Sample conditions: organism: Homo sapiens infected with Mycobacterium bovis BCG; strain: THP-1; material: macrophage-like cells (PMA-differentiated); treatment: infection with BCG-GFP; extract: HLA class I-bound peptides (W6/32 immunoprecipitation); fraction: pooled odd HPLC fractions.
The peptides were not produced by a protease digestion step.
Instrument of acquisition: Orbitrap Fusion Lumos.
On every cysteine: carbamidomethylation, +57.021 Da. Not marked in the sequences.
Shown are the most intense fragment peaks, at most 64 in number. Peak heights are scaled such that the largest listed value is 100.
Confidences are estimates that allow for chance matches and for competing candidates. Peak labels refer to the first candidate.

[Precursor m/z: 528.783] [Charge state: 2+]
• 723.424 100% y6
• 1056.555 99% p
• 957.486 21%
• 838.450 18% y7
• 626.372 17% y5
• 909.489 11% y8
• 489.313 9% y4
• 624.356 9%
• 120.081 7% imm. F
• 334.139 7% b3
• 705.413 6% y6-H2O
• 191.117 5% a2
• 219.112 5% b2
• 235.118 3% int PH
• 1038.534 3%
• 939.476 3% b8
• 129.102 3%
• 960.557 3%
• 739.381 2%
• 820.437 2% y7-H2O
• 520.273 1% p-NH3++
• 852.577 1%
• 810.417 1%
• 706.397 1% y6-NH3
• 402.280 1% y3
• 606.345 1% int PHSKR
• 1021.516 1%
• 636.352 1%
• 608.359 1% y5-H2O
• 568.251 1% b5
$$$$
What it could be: {"FADPHSKRV": "99%"}
Monoisotopic mass: 1055.5512 Da
Share of listed intensity explained: 87%
Protein: CLIP-associating protein 1 (CLASP1, Q7Z460)